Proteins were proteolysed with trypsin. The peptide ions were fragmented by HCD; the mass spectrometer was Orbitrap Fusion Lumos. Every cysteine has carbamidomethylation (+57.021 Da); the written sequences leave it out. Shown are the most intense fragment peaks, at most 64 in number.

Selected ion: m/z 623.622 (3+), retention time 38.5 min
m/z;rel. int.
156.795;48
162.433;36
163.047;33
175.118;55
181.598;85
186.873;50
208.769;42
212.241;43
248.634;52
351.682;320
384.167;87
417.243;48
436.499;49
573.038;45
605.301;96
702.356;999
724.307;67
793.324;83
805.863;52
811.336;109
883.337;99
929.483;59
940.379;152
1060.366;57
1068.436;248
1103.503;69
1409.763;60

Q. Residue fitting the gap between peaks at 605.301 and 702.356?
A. Difference 97.055, in line with proline (P) (residue mass 97.053).

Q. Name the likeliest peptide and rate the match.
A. M[+15.9949]VHPDQSEQVPGMIER
Conf.: probable, 85%
Other possibilities: MVH[+15.9949]PDQSEQVPGMIER (unlikely, 10%)
Positional isomers that this scan does not fully resolve.

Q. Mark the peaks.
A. 175.118 is y1; 417.243 is y3; 605.301 is y5; 702.356 is y6; 351.682 is y6²⁺; 929.483 is y8; 384.167 is b3; 724.307 is b6; 811.336 is b7; 940.379 is b8; 1068.436 is b9; 793.324 is b7-H2O; 1103.503 is b10-CH4SO